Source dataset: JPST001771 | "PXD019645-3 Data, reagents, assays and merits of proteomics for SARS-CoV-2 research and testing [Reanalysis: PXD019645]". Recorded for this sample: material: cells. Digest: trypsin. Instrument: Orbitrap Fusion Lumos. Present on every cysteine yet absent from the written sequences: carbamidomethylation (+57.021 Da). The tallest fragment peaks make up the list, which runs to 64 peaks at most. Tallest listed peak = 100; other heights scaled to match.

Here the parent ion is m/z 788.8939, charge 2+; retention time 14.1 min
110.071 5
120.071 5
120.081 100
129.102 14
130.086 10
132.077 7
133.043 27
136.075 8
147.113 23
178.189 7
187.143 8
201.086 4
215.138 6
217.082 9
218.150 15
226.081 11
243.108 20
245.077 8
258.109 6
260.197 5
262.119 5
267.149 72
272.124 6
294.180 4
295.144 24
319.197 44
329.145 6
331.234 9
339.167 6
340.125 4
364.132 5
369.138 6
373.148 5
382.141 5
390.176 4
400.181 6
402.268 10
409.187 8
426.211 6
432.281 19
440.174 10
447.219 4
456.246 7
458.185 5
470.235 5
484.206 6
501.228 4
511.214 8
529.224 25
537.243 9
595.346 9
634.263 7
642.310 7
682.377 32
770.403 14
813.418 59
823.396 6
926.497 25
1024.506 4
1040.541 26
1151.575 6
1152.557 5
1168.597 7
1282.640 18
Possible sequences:
1) FFNQNIMSYITAK | confident, 99%
Modifications: none | Chemical formula: C73H109N17O20S | Theoretical neutral mass: 1575.7755 Da | Error: -1.5 ppm | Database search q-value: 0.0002 | Measured neutral mass: 1575.773 Da | Order not shown by the fragments: none
Assigned peaks: 120.081 [imm. F], 267.149 [a2], 813.418 [y7], 319.197 [y3], 682.377 [y6], 1040.541 [y9], 926.497 [y8], 295.144 [b2], 147.113 [y1], 243.108 [internal NQ], 432.281 [y4], 1282.640 [y11], 218.150 [y2], 129.102 [y1-H2O], 130.086 [y1-NH3], 537.243 [b4], 595.346 [y5], 409.187 [b3], 136.075 [imm. Y], 187.143 [internal IT-CO], 634.263 [b5-NH3], 1168.597 [y10], 1151.575 [y10-NH3], 215.138 [internal IT], 364.132 [internal MSY-H2O], 382.141 [internal MSY], 470.235 [internal NQNI], 262.119 [internal FN], 390.176 [internal FNQ]